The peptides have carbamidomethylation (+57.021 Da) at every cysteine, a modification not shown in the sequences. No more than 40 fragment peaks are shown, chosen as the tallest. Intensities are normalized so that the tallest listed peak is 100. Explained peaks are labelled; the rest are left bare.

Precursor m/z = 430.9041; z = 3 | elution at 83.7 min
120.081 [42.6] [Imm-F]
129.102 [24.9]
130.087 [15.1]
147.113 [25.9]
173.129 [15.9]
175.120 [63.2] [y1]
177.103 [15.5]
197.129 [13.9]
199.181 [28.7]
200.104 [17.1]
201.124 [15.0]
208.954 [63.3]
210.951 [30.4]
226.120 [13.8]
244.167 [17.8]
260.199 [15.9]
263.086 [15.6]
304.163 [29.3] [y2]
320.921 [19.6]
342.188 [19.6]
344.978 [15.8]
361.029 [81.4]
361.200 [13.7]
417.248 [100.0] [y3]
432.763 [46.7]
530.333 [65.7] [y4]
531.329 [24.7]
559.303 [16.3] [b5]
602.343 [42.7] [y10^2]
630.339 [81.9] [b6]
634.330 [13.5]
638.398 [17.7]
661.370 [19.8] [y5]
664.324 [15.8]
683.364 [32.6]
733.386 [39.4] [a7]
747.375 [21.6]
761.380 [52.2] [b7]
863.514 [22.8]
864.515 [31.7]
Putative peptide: SFRPAAMIIER
Confidence in the match: 0.99
Other possibilities: none
Modifications: none
Formula: C57H95N17O15S
Calculated monoisotopic mass: 1289.6914 Da
Share of listed intensity explained: 44%
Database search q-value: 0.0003
Source protein: Laminin subunit beta-1 (lam-1, O44565)
Residues: 146-156
Protein's organism: Caenorhabditis elegans
Stretches of unproven order: F2-A5

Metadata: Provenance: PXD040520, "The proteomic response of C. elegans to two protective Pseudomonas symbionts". Sample origin: Caenorhabditis elegans. Experimental condition: material: whole body; genotype: wild type; treatment: Escherichia coli OP50 (control); time: 12 h post L4 (young adult); medium: peptone-free medium plates. Digestion: trypsin. The spectra come from Orbitrap Fusion Lumos, and fragmentation was by HCD.